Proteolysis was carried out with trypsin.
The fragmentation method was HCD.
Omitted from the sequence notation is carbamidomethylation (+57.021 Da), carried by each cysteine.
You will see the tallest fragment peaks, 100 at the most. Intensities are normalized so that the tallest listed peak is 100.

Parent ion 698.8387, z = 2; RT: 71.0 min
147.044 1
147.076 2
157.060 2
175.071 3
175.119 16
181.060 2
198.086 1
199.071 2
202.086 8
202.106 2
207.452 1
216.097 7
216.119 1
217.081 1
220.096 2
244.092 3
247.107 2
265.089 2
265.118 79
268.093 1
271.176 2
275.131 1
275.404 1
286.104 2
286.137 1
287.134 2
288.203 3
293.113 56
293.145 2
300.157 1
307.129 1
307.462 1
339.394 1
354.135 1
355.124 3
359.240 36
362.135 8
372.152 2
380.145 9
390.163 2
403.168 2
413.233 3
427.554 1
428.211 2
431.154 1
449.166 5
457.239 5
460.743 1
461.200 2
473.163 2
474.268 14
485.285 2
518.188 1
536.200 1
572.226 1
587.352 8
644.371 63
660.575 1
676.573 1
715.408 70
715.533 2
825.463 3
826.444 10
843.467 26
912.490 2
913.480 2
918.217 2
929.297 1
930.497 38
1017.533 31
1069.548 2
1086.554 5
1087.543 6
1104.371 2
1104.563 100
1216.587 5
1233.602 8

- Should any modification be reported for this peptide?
  None to report.

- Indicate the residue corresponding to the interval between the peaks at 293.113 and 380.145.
  The spacing of 87.032 matches serine (S), whose residue mass is 87.032.

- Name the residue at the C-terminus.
  It is arginine (R).

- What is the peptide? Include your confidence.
  YESSSQAGLDAIR - 0.99

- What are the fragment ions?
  [(175.12, "y1 +R"), (288.20, "y2 +I"), (359.24, "y3 +A"), (474.27, "y4 +D"), (587.35, "y5 +L"), (644.37, "y6 +G"), (715.41, "y7 +A"), (843.47, "y8 +Q"), (930.50, "y9 +S"), (1017.53, "y10 +S"), (1104.56, "y11 +S"), (1233.60, "y12 +E"), (293.11, "b2 +YE"), (380.15, "b3 +S"), (271.18, "y2-NH3"), (457.24, "y4-NH3"), (825.46, "y8-H2O"), (826.44, "y8-NH3"), (413.23, "y8-H2O++"), (912.49, "y9-H2O"), (913.48, "y9-NH3"), (1086.55, "y11-H2O"), (1087.54, "y11-NH3"), (1216.59, "y12-NH3"), (362.14, "b3-H2O"), (449.17, "b4-H2O"), (536.20, "b5-H2O"), (265.12, "a2"), (147.08, "int(SS-CO)"), (157.06, "int(SS-H2O)"), (175.07, "int(SS)"), (198.09, "int(SQ-H2O)"), (199.07, "int(ES-H2O)"), (216.10, "int(SQ)"), (217.08, "int(ES)"), (287.13, "int(SQA)"), (300.16, "int(LDA)"), (390.16, "int(SSSQ)")]

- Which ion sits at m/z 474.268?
  m/z: 474.268 | Ion: y4 | Description: the last 4 residues (DAIR), charge 1+

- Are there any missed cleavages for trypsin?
  There are none.